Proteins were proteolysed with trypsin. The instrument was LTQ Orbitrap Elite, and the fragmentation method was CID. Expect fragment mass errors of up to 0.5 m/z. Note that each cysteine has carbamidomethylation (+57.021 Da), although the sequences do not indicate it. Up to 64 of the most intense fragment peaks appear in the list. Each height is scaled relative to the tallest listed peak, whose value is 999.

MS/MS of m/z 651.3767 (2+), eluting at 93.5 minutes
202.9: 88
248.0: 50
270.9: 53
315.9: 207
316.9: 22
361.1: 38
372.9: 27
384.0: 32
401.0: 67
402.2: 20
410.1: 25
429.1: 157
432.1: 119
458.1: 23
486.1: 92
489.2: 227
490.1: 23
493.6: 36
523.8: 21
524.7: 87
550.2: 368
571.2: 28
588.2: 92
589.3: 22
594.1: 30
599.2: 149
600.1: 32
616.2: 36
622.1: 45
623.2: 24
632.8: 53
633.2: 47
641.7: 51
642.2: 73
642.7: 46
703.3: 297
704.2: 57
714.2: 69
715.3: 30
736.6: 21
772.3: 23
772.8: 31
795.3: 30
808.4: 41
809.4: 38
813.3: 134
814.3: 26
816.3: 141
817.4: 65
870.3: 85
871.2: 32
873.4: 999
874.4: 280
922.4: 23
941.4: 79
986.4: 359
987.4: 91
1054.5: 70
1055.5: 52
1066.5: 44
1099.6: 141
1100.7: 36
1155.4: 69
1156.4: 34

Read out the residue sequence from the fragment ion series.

A neutral mass of 1300.739 Da follows from the precursor at m/z 651.3767 with charge 2+.

y series | from C-terminus | start H2O + H+ (19.018):
y2 248.0: +229.0 = a gap, perhaps D + N, or K/Q + T
y3 361.1: +113.1 = L/I
y4 432.1: +71.0 = A
y5 489.2: +57.1 = G
y6 588.2: +99.0 = V
y7 703.3: +115.1 = D
y8 816.3: +113.0 = L/I
y9 873.4: +57.1 = G
y10 986.4: +113.0 = L/I
y11 1099.6: +113.2 = L/I
From the last y ion to the intact peptide (MH+): 202.1 = a gap, perhaps A + M, or D + S, or T + T

b ladder, starting at 1.007 for a proton, read from the N-terminus:
b2 202.9: +201.9 = a gap, perhaps A + M, or D + S, or T + T
b3 315.9: +113.0 = L/I
b4 429.1: +113.2 = L/I
b5 486.1: +57.0 = G
b6 599.2: +113.1 = L/I
b7 714.2: +115.0 = D
b8 813.3: +99.1 = V
b9 870.3: +57.0 = G
b10 941.4: +71.1 = A
b11 1054.5: +113.1 = L/I
b12 1155.4: +100.9 = T
Remaining mass between the last b ion and MH+ - H2O: 128.3 = K/Q

Putting the steps together: <gap 201.9>LLGLDVGALT(K/Q). This is not a full sequence. Any L could be I.

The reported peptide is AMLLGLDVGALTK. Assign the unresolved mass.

The gap of 201.9 is AM, calculated 202.078.
Peptide mass: 1300.742 Da (calculated).

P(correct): 0.99
Explained peaks: {"y2": 248.0, "y3": 361.1, "y4": 432.1, "y5": 489.2, "y6": 588.2, "y7": 703.3, "y8": 816.3, "y9": 873.4, "y10": 986.4, "y11": 1099.6, "y11²⁺": 550.2, "b2": 202.9, "b3": 315.9, "b4": 429.1, "b5": 486.1, "b6": 599.2, "b7": 714.2, "b8": 813.3, "b9": 870.3, "b10": 941.4, "b11": 1054.5, "b12": 1155.4, "b8-H2O": 795.3, "a4": 401.0, "a5": 458.1, "y5 M+1": 490.1, "y6 M+1": 589.3, "b6 M+1": 600.1, "y7 M+1": 704.2, "b7 M+1": 715.3, "b8 M+1": 814.3, "y8 M+1": 817.4, "b9 M+1": 871.2, "y9 M+1": 874.4, "y10 M+1": 987.4, "b11 M+1": 1055.5, "y11 M+1": 1100.7, "b12 M+1": 1156.4}